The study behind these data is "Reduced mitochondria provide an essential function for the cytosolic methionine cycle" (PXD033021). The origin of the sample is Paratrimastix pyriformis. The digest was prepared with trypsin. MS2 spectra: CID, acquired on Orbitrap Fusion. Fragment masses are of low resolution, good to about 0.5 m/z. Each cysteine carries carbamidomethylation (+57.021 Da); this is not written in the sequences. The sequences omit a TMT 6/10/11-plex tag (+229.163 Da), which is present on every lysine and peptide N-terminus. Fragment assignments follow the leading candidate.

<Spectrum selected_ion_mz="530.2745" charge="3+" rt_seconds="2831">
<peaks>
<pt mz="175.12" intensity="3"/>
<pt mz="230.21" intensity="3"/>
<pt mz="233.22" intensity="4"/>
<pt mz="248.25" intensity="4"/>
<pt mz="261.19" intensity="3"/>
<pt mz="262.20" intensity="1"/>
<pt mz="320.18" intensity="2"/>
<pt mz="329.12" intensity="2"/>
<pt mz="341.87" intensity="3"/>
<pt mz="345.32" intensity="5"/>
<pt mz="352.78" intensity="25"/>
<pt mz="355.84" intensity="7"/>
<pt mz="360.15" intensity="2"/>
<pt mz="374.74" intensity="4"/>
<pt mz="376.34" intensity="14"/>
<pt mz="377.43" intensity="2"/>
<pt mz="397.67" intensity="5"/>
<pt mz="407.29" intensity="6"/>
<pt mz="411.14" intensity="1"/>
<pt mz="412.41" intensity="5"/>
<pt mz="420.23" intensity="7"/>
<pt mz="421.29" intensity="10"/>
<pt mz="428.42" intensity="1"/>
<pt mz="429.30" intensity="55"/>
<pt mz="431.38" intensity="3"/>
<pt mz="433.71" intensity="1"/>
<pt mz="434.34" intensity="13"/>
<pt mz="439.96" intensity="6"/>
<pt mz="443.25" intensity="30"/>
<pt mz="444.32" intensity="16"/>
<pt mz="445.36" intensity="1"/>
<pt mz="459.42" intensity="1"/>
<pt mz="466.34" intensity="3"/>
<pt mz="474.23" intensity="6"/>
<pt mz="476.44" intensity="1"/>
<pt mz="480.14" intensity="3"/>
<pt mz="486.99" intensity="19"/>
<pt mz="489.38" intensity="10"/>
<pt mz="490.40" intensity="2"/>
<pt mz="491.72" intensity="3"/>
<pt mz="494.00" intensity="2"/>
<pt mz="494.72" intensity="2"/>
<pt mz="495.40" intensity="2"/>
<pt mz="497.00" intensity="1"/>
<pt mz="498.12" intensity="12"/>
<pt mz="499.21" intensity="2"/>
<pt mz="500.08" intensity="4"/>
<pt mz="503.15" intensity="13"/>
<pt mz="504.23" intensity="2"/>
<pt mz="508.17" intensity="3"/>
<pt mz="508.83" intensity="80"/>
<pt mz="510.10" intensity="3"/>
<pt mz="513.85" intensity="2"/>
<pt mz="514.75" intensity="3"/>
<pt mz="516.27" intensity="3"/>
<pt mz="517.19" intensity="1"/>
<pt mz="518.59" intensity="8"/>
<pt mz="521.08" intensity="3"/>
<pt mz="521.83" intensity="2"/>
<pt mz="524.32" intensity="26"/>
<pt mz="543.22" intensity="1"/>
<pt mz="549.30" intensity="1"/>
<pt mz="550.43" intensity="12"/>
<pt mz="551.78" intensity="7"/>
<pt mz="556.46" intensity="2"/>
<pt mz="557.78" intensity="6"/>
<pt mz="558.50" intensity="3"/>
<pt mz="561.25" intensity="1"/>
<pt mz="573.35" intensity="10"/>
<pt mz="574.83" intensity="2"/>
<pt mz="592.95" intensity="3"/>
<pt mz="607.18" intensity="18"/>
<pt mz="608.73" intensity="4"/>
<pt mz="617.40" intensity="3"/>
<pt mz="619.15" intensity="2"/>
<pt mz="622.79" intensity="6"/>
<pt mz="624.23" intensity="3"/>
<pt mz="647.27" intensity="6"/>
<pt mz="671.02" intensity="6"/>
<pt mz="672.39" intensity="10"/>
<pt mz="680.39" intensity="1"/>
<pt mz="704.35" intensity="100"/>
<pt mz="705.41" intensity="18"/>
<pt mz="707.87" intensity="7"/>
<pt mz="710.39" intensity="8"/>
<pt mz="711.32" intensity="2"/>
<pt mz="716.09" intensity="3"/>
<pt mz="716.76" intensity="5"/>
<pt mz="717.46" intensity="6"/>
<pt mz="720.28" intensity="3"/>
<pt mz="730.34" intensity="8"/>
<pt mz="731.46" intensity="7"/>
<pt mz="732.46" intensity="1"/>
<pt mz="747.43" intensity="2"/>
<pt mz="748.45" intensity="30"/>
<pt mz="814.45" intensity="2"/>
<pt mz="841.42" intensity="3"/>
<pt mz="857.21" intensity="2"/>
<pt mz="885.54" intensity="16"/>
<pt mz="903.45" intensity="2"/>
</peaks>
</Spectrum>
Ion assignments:
y1: 175.12
y3: 345.32
y5: 607.18
y6: 704.35
y6 2+: 352.78
y7: 841.42
y7 2+: 421.29
y9 2+: 551.78
b4: 647.27
b5: 748.45
b6: 885.54
b6 2+: 443.25
b8 2+: 573.35
b10 2+: 672.39
b5-H2O: 730.34
b6-H2O 2+: 434.34
parent-H2O 3+: 524.32
y6 isotope: 705.41
Interpretation: AGECTHPYVVAR
Probability correct: 0.99
Mods: only the fixed ones | Formula: C66[13C]4H110N19[15N]O20S | Monoisotopic mass: 1587.8031 Da | Explained intensity: 42% | Cleavages seen: 9 of 11 | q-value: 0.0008 | From protein: Uncharacterized protein (PAPYR_10927, A0ABQ8UAN0) | Organism: Paratrimastix pyriformis | Observed mass: 1587.802 Da | Residues the ladder does not order: A1-E3